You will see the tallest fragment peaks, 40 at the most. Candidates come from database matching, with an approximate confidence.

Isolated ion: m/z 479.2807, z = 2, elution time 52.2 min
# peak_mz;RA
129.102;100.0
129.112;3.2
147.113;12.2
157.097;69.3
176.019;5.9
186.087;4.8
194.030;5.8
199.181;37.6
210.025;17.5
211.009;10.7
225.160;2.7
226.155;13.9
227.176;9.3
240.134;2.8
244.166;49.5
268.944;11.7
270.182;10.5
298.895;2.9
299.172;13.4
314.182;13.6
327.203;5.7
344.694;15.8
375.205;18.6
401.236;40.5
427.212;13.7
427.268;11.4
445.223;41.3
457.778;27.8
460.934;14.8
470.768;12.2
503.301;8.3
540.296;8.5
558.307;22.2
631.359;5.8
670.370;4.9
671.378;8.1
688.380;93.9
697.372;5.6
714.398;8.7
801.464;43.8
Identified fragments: {"y1": 147.11, "y2": 244.17, "y3": 375.21, "y4": 503.30, "y5": 631.36, "y6": 688.38, "y6++": 344.69, "y7": 801.46, "y7++": 401.24, "b1": 157.10, "b2": 270.18, "b3": 327.20, "b6": 714.40, "y2-H2O": 226.16, "b6-NH3": 697.37, "a1": 129.10, "precursor-NH3++": 470.77, "internal-GQ": 186.09, "internal-LGQ": 299.17, "internal-GQK": 314.18, "internal-LGQK": 427.27, "internal-GQKM": 445.22}
Peptide call: [Carbamyl]-LLGQKMPK - highly likely
Elemental formula: C42H76N12O11S; Calculated monoisotopic mass: 956.5477 Da; Precursor error: -0.9 ppm; Share of listed intensity explained: 74%; Bonds covered: 7 of 7; Protein match: Protein TRANSPORT INHIBITOR RESPONSE 1 (TIR1, Q570C0); Location: 525-532; Protein's organism: Arabidopsis thaliana; Measured neutral mass: 956.547 Da

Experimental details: Derived from Arabidopsis thaliana. Cleavage enzyme: trypsin. Data were collected on Q Exactive Plus.